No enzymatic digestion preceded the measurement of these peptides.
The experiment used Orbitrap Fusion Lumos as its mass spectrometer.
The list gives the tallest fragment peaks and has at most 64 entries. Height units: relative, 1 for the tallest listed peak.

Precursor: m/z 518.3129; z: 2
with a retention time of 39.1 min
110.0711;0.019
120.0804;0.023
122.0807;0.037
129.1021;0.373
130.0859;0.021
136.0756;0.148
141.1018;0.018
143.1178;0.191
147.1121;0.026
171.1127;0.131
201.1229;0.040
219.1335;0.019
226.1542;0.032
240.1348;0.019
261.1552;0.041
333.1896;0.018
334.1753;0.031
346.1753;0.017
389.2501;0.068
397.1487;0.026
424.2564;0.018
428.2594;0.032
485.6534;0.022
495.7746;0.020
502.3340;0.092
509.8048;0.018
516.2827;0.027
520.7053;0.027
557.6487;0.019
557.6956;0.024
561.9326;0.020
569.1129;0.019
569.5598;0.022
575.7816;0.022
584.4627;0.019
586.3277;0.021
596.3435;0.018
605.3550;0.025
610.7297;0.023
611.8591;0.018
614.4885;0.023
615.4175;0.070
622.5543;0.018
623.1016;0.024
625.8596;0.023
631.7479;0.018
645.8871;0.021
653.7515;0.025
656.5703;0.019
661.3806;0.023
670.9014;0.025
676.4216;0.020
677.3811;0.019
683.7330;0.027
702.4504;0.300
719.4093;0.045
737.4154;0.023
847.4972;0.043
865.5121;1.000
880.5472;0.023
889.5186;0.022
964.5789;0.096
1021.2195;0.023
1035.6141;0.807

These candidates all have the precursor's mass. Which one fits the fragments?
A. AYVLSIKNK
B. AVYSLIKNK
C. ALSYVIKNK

The peptide is AVYSLIKNK (B).

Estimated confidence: 0.99
Fragment assignments:
mz,ion
147.1121,y(1)
261.1552,y(2)
389.2501,y(3)
502.3340,y(4)
615.4175,y(5)
702.4504,y(6)
865.5121,y(7)
964.5789,y(8)
171.1127,b(2)
334.1753,b(3)
889.5186,b(8)
129.1021,y(1)-H2O
130.0859,y(1)-NH3
847.4972,y(7)-H2O
424.2564,y(7)-H2O 2+
516.2827,b(5)-H2O
143.1178,a(2)
509.8048,prec-NH3 2+
1035.6141,prec
201.1229,int(SL)
136.0756,imm(Y)